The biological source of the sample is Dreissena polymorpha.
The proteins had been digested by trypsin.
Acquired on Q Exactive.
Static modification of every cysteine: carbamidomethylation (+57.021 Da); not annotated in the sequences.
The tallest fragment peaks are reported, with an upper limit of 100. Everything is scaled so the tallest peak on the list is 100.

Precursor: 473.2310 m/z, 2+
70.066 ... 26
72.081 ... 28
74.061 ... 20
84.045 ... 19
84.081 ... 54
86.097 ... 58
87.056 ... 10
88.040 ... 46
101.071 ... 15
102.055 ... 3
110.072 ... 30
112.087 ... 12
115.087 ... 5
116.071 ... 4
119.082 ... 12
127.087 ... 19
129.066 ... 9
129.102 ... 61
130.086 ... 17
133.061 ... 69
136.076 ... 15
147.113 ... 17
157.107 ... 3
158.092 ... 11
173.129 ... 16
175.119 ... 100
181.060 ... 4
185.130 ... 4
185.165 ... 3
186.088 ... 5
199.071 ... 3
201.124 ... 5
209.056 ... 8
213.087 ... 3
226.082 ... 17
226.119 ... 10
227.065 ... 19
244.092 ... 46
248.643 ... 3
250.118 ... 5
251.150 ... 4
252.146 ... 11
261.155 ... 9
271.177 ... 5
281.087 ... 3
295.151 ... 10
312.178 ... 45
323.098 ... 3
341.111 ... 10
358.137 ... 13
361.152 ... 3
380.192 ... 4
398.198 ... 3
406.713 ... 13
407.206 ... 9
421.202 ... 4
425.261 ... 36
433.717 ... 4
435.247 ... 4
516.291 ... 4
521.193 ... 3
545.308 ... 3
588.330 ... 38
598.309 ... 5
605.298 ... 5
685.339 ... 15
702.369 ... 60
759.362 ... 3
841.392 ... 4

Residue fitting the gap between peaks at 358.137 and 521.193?
Delta = 163.056; match: tyrosine (Y) (residue mass 163.063).

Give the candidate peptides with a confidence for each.
DQNYLHR
Chance of being right: 0.99
Competing matches: -

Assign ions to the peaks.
[(84.045, "immonium Q-NH3"), (86.097, "immonium L/I"), (87.056, "immonium N"), (88.040, "a1"), (101.071, "immonium Q"), (110.072, "immonium H"), (112.087, "immonium R-NH3"), (136.076, "immonium Y"), (157.107, "y1-H2O"), (158.092, "y1-NH3"), (175.119, "y1"), (226.082, "b2-H2O"), (227.065, "b2-NH3"), (244.092, "b2"), (251.150, "int. LH"), (295.151, "y2-NH3"), (312.178, "y2"), (341.111, "b3-NH3"), (358.137, "b3"), (407.206, "y6-NH3++"), (425.261, "y3"), (521.193, "b4"), (588.330, "y4"), (685.339, "y5-NH3"), (702.369, "y5")]

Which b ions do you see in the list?
b2, b3 and b4.

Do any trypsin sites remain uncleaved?
Missed sites: 0.

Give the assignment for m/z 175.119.
Identity of m/z 175.119: y1 - the last residue (R), charge 1+.